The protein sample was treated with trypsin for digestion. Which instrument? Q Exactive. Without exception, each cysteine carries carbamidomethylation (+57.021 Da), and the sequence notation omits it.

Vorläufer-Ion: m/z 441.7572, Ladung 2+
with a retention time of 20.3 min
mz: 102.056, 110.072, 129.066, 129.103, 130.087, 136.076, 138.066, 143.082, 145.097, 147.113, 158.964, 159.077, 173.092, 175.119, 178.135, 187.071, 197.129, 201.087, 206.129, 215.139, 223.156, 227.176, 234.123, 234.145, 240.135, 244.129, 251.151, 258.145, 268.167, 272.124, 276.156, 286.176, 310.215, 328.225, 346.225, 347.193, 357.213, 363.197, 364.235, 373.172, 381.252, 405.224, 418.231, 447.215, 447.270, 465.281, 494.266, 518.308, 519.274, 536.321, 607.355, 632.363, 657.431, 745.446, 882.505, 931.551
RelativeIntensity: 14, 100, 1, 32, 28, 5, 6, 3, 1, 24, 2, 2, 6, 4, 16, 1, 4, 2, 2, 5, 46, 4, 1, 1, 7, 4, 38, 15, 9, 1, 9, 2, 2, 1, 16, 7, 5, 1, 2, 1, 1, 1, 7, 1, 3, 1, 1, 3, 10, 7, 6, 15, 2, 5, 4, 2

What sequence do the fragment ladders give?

The precursor's neutral mass is 881.500 Da, given m/z 441.7572 and charge 2+.

y series from the C-terminal end, starting value H2O + H+ (19.018):
y1 147.113: +128.095 = K
y2 276.156: +129.043 = E
y3 347.193: +71.037 = A
y4 418.231: +71.038 = A
y5 519.274: +101.043 = T
y6 632.363: +113.089 = L/I
y7 745.446: +113.083 = L/I
The gap from the last y ion to the whole peptide (MH+) is 137.06, which corresponds to H

b ions: N-terminus first, starting mass one proton (1.007):
b2 251.151: +250.144 = maybe H + L/I; order not shown
b3 364.235: +113.084 = L/I
b4 465.281: +101.046 = T
b5 536.321: +71.040 = A
b6 607.355: +71.034 = A
Subtract the last b ion from the whole peptide (MH+, less water): 257.14 = maybe E + K, or R + T; order not shown

Record: peptide HLLTAAEK, matched; mass 881.497 Da, calculated. The masses do not tell L from I, so that choice is not read from the ladders.

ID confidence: near certain
What each peak is:
  147.11 y1
  276.16 y2
  347.19 y3
  418.23 y4
  519.27 y5
  632.36 y6
  745.45 y7
  251.15 b2
  364.24 b3
  465.28 b4
  536.32 b5
  607.36 b6
  129.10 y1-H2O
  130.09 y1-NH3
  258.15 y2-H2O
  346.23 b3-H2O
  447.27 b4-H2O
  518.31 b5-H2O
  223.16 a2
  882.51 precursor
  143.08 int AA
  145.10 int TA-CO
  173.09 int TA
  197.13 int LT-H2O
  201.09 int AE
  215.14 int LT
  227.18 int LL
  244.13 int TAA
  268.17 int LTA-H2O
  272.12 int AAE
  286.18 int LTA
  310.22 int LLT-H2O
  328.23 int LLT
  357.21 int LTAA
  373.17 int TAAE
  102.06 immonium E
  110.07 immonium H